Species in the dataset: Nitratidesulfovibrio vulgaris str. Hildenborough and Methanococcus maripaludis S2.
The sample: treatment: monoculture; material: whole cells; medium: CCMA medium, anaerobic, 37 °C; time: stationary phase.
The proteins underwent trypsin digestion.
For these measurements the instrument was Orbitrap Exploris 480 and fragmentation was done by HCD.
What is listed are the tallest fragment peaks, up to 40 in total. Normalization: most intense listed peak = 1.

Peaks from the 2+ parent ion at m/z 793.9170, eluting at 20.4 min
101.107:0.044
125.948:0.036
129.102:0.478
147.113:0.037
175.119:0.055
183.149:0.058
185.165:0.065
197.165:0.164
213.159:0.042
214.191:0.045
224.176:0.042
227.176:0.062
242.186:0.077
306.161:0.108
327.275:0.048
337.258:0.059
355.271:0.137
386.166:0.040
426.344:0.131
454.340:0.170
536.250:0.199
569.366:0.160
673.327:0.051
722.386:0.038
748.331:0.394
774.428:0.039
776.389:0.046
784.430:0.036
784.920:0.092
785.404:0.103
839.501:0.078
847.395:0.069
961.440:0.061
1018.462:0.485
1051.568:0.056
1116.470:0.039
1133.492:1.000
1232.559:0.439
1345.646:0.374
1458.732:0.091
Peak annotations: 175.119 y1 +R, 306.161 y2 +M, 536.250 y4 +TE, 748.331 y6 +PD, 847.395 y7 +V, 961.440 y8 +N, 1018.462 y9 +G, 1133.492 y10 +N[+0.9840], 1232.559 y11 +V, 1345.646 y12 +L, 673.327 y12++, 1458.732 y13 +I, 242.186 b2 +KI, 355.271 b3 +L, 454.340 b4 +V, 569.366 b5 +N[+0.9840], 839.501 b8 +GNV, 1116.470 y10-NH3, 224.176 b2-H2O, 337.258 b3-H2O, 101.107 a1, 214.191 a2, 327.275 a3, 426.344 a4, 785.404 prec-NH3++, 185.165 LV-CO internal, 213.159 LV internal, 227.176 IL internal, 386.166 VN[+0.9840]GN internal
Possible sequences: {"KILVN[+0.9840]GNVPDTEMR": "99%"}
Calculated monoisotopic mass: 1585.8134 Da; Share of listed intensity explained: 81%; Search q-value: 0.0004; Organism: Methanococcus maripaludis; Precursor neutral mass: 1585.819 Da